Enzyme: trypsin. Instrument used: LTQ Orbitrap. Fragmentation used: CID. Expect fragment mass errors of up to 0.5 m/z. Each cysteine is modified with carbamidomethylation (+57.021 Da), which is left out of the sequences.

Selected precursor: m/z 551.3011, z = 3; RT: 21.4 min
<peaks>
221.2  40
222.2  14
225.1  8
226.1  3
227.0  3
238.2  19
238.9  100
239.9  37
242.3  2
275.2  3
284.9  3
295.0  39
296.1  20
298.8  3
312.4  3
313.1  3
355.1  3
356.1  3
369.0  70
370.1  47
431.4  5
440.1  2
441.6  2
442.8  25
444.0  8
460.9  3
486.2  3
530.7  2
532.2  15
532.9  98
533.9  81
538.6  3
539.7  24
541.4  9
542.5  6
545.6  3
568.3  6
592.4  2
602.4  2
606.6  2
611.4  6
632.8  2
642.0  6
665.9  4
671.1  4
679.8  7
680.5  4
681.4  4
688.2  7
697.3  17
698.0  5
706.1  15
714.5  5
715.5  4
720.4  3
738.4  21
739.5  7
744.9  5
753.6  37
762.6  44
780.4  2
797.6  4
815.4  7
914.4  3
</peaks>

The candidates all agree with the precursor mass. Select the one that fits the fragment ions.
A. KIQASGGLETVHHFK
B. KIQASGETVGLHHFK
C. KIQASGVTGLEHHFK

Option: B; peptide: KIQASGETVGLHHFK.

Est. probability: 99%
Peak annotations:
221.2	b4^2+
225.1	b2-NH3
242.3	b2
431.4	y3
611.4	b12^2+
642.0	y12^2+
679.8	b13^2+
706.1	y13^2+
714.5	b7
738.4	y6
739.5	y6 isotope
753.6	b14^2+
762.6	y14^2+
815.4	b8
914.4	b9